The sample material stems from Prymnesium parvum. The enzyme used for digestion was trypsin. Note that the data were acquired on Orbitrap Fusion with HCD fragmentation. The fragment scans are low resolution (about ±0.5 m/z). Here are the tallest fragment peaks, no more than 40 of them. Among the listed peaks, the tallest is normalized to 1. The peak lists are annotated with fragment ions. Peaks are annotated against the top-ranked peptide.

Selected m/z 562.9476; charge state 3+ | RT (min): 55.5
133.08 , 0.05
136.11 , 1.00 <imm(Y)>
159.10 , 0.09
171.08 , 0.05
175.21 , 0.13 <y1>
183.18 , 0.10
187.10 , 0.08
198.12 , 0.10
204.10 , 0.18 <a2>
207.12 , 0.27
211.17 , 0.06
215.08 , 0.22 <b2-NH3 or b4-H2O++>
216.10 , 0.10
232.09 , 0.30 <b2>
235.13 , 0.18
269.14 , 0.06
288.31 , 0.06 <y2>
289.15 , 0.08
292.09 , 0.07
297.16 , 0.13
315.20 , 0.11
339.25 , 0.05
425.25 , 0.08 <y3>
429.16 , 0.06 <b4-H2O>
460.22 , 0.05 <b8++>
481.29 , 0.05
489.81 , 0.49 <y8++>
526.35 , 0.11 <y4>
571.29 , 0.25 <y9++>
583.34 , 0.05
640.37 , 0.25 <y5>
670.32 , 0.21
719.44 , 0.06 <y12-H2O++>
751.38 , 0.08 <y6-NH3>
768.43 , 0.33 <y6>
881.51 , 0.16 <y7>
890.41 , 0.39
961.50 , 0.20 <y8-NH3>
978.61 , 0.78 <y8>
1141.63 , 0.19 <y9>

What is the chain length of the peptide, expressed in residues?
14 residues long.

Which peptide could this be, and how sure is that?
AC[Carbamidomethyl]QSVYPLQNTHIR
Reliability: near certain

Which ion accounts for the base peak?
The m/z 136.11 peak is imm(Y), meaning the immonium ion of tyrosine.